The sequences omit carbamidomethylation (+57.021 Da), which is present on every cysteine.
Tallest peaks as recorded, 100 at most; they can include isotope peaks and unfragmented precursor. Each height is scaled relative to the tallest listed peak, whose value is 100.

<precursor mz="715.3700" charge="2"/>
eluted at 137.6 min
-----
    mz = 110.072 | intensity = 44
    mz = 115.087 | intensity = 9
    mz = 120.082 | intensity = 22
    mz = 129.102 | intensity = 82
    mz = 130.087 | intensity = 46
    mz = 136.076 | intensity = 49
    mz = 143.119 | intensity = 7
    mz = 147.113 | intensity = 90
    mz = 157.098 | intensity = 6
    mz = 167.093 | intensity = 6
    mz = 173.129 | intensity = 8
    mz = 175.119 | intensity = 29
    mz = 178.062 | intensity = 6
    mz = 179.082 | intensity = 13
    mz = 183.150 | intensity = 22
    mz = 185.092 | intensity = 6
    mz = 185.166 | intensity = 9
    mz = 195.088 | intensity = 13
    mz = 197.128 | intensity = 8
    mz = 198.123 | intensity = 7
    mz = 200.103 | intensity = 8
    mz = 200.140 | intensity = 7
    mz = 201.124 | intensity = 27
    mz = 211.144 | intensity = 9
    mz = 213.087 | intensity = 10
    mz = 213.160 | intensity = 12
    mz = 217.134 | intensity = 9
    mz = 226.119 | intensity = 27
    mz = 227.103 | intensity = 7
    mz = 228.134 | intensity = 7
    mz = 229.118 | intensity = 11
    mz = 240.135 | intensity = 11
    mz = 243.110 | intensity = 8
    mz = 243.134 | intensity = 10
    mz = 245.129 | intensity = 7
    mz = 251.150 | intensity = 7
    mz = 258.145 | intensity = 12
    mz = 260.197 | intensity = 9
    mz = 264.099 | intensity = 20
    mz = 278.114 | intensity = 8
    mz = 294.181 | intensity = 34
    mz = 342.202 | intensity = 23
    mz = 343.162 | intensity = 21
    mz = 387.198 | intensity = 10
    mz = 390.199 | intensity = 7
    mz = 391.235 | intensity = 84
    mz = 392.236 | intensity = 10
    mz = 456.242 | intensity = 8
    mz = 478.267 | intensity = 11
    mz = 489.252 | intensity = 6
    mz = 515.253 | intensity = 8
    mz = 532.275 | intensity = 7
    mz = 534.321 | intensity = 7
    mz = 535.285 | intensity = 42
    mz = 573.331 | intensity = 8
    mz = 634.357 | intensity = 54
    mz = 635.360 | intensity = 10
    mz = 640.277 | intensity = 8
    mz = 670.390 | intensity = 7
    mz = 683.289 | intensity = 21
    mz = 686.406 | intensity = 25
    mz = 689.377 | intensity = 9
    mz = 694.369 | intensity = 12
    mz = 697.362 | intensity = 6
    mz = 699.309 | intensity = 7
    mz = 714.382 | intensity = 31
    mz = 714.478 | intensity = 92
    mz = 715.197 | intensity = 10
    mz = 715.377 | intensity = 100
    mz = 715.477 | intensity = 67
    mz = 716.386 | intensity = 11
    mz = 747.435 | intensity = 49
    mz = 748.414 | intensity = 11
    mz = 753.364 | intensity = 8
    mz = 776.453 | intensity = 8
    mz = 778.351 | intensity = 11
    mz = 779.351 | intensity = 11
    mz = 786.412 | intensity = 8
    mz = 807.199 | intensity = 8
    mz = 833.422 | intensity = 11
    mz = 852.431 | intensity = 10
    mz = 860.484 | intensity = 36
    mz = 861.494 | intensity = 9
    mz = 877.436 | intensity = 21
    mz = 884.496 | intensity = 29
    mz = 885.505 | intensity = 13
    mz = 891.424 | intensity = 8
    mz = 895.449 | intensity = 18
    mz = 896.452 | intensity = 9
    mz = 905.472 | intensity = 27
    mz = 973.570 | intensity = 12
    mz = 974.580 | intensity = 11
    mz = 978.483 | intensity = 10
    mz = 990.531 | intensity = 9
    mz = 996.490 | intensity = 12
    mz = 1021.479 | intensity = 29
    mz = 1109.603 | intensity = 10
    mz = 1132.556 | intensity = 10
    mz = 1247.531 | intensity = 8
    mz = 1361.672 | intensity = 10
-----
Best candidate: (carb)-YGGPQHIVGSPFK 90%
Mods: carbamylation on the N-terminus
Monoisotopic mass: 1428.7150 Da
Cleavages seen: 10 of 12
Species: Homo sapiens
Precursor neutral mass: 1428.725 Da
Residues the ladder does not order: Y1-G2, P4-Q5
Fragment matches:
Imm-H: 110.072
Imm-F: 120.082
y1-H2O: 129.102
y1-NH3: 130.087
Imm-Y: 136.076
y1: 147.113
internal VG: 157.098
a1: 179.082
internal SP: 185.092
internal IV-CO: 185.166
internal PQ-CO: 198.123
internal IV: 213.160
internal PF-CO: 217.134
internal PQ: 226.119
internal PF: 245.129
internal HI: 251.150
b2: 264.099
y2: 294.181
y3: 391.235
y3 13C: 392.236
y4: 478.267
y5: 535.285
y6: 634.357
y6 13C: 635.360
b6: 683.289
y7: 747.435
b7-H2O: 778.351
b7-NH3: 779.351
b8-H2O: 877.436
y8: 884.496
y8 13C: 885.505
b8: 895.449
b8 13C: 896.452
b10-H2O: 1021.479
y10: 1109.603

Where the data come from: Species of origin: Homo sapiens. Recorded for this sample: strain: HEK293T; material: cells; method: Q Exactive, data-dependent MS/MS. Protease for the digest: trypsin. MS/MS fragmentation: HCD.